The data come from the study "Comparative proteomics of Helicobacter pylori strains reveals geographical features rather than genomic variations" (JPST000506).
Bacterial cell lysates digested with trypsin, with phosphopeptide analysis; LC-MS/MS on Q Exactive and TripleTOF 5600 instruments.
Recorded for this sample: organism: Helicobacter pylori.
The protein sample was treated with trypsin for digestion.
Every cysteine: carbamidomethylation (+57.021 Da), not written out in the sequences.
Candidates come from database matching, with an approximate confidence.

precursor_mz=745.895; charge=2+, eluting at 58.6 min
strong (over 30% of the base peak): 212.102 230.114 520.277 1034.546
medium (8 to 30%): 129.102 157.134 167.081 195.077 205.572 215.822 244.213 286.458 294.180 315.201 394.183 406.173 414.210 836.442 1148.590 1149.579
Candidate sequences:
1. ASAINPTTSKPEFK - 90%
Formula: C66H107N17O22 | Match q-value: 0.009 | Observed mass: 1489.775 Da
Ion assignments:
  129.102 y1-18
  212.102 b3-18
  230.114 b3
  294.180 y2
  520.277 y4
  836.442 y7
  1034.546 y9
  1148.590 y10